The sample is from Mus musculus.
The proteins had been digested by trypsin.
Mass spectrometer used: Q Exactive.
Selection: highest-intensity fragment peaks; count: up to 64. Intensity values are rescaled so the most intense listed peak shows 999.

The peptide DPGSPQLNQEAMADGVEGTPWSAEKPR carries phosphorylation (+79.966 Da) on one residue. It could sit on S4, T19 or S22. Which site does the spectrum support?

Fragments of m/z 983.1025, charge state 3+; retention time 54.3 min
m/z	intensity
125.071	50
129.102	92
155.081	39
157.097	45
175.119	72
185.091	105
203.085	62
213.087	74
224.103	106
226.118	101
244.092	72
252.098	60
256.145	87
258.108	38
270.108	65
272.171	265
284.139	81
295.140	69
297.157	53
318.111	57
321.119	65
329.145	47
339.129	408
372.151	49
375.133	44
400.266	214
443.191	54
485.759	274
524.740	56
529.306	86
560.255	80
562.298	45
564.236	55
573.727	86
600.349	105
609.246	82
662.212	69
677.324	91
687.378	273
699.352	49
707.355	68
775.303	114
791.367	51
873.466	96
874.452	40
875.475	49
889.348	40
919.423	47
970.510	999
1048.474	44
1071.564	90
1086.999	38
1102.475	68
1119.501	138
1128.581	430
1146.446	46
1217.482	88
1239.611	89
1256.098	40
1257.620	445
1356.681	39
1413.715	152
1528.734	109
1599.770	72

So it is S4: DPGS(+79.97)PQLNQEAMADGVEGTPWSAEKPR. Fits S4, not T19: y(10) at 1128.581, y(11) at 1257.620 and y(13) at 1413.715. The assignment to S4 agrees with y(8) at 970.510, y(10) at 1128.581 and y(11) at 1257.620, while the assignment to S22 does not.

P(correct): 90%
Close rivals: PDGS(+79.97)PQLNQEAMADGVEGTPWSAEKPR, 5%
Annotated peaks for the first candidate:
129.10,int. GV-28
155.08,int. PG
157.10,int. GV
175.12,y(1)
185.09,a(2)
203.09,int. AM
213.09,b(2)
226.12,int. PQ
244.09,int. ADG
252.10,b(3)-18
256.15,int. PW-28
258.11,int. QE
270.11,b(3)
272.17,y(2)
284.14,int. PW
318.11,int. MAD
329.15,int. QEA
339.13,b(4)-98
372.15,int. NQE
375.13,int. MADG
400.27,y(3)
443.19,int. NQEA
485.76,y(8)^2
529.31,y(4)
564.24,b(6)-98
600.35,y(5)
662.21,b(6)
677.32,b(7)-98
687.38,y(6)
707.36,y(13)^2
775.30,b(7)
791.37,b(8)-98
873.47,y(7)
889.35,b(8)
919.42,b(9)-98
970.51,y(8)
1048.47,b(10)-98
1071.56,y(9)
1087.00,y(20)^2
1119.50,b(11)-98
1128.58,y(10)
1146.45,b(10)
1217.48,b(11)
1239.61,y(11)-18
1256.10,y(23)^2
1257.62,y(11)
1356.68,y(12)
1413.72,y(13)
1528.73,y(14)
1599.77,y(15)